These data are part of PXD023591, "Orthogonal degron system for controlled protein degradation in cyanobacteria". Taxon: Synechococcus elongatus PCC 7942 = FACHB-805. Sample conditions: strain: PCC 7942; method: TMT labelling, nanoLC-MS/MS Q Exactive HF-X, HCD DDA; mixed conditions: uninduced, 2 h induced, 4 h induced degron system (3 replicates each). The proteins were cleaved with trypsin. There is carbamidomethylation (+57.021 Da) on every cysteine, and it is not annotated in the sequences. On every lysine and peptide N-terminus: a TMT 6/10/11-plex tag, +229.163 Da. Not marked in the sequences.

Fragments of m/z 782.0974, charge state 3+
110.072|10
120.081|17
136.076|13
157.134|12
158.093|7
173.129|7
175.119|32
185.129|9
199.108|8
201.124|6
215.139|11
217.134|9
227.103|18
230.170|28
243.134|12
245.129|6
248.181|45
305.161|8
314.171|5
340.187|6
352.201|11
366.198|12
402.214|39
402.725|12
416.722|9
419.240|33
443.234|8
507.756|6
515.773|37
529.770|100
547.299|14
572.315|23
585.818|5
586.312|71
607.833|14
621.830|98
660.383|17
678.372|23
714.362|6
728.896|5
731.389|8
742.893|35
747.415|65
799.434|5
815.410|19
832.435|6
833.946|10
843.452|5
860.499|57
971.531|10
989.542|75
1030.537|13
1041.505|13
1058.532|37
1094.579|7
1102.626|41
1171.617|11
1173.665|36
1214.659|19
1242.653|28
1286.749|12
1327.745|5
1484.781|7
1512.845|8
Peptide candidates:
1. ERSETPELAIEISLQPFR | near certain
PTMs: only the fixed ones
Elemental formula: C101[13C]4H171N26[15N]O33
Error: +2.8 ppm
Explained intensity: 85%
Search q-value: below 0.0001
Protein's organism: Synechococcus elongatus
Stretches of unproven order: E1-E4, P6-E7, P16-F17
Annotated peaks:
  120.08 immonium F
  157.13 int. LA-CO
  158.09 y1-NH3
  173.13 int. IS-CO
  175.12 y1
  185.13 int. LA
  199.11 int. TP
  201.12 int. IS
  215.14 int. EL-CO
  217.13 int. PF-CO
  227.10 int. PE
  230.17 intact tag
  243.13 int. EL
  245.13 int. PF
  305.16 y2-NH3
  314.17 int. ELA
  340.19 int. PEL
  366.20 b4++
  402.21 y3-NH3
  416.72 b5++
  419.24 y3
  529.77 b7++
  547.30 y4
  586.31 b8++
  621.83 b9++
  660.38 y5
  678.37 b10++
  714.36 b4-NH3
  731.39 b4
  742.89 b11++
  747.42 y6
  799.43 b12++
  815.41 b5-NH3
  832.44 b5
  833.95 b13-H2O++
  860.50 y7
  971.53 y8-H2O
  989.54 y8
  1030.54 a7
  1041.51 b7-NH3
  1058.53 b7
  1102.63 y9
  1171.62 b8
  1173.67 y10
  1214.66 a9
  1242.65 b9
  1286.75 y11
  1484.78 b11
  1512.85 y13